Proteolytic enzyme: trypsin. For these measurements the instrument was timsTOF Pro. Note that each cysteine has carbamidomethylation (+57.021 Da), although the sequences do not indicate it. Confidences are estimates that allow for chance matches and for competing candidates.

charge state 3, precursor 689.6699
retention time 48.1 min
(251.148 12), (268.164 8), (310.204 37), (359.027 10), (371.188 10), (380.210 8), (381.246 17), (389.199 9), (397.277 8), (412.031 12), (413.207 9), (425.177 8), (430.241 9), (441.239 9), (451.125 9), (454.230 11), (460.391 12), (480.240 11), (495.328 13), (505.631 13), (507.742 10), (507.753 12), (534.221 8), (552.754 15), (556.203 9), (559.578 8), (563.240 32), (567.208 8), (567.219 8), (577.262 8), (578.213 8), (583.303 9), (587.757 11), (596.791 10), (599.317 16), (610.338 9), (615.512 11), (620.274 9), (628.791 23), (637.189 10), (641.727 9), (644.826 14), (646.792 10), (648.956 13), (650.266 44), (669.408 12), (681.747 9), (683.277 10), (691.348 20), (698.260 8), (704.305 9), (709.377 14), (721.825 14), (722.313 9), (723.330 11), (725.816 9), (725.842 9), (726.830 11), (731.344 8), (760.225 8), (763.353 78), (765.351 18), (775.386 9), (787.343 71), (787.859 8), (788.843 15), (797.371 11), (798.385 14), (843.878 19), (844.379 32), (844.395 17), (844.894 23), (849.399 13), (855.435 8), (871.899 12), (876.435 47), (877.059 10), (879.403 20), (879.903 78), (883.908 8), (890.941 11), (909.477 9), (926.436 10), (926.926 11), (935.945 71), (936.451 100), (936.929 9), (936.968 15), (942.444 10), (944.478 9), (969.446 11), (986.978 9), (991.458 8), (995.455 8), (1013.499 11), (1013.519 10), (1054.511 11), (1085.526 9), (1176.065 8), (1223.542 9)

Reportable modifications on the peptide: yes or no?
No, there is none to report.

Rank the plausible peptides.
PVLALMADDQHIISGSEDR - 99%

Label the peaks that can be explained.
b4 = 381.246, internal-VLAL = 397.277, y5 = 563.240, y11-NH3++ = 620.274, y11++ = 628.791, y6 = 650.266, b13++ = 709.377, y13++ = 721.825, y7 = 763.353, y14++ = 787.343, y15++ = 843.878, y15++ isotope = 844.379, y8 = 876.435, y16++ = 879.403, y17++ = 935.945, y17++ isotope = 936.451, y9 = 1013.499, b10 = 1054.511

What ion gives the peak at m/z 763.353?
The signal at m/z 763.353 corresponds to y7, namely the last 7 residues (ISGSEDR), charge 1+.

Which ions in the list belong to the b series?
b4, b10 and b13.

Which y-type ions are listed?
y5, y6, y7, y8, y9, y11, y13, y14, y15, y16 and y17.

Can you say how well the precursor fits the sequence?
Expected m/z 689.6774; deviation -10.8 ppm.